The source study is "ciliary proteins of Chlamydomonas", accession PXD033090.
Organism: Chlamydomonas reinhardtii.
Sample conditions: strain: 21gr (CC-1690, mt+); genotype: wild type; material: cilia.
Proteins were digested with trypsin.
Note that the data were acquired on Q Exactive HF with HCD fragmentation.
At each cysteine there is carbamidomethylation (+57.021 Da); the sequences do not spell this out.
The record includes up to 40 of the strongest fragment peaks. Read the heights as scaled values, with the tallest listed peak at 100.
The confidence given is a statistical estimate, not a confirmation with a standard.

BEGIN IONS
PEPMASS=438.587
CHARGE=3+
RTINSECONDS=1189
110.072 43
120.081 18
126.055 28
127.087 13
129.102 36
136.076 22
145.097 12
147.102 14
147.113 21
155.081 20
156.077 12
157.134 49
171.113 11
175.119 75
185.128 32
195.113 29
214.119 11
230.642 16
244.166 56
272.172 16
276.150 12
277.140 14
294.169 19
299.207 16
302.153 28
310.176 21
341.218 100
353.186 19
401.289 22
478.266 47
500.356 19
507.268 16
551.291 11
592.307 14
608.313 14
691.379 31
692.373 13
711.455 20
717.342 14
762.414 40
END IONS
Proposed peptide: HRPPDGGPVLLR (0.99)
Elemental formula: C58H96N20O15; Calculated monoisotopic mass: 1312.7364 Da; Measured neutral mass: 1312.739 Da; Order taken from the database: H1-R2, P3-D5
Assignments: 110.072 (imm. H); 175.119 (y1); 277.140 (b2-NH3); 294.169 (b2); 299.207 (y5++); 302.153 (b5++); 401.289 (y3); 500.356 (y4); 711.455 (y7); 717.342 (b7)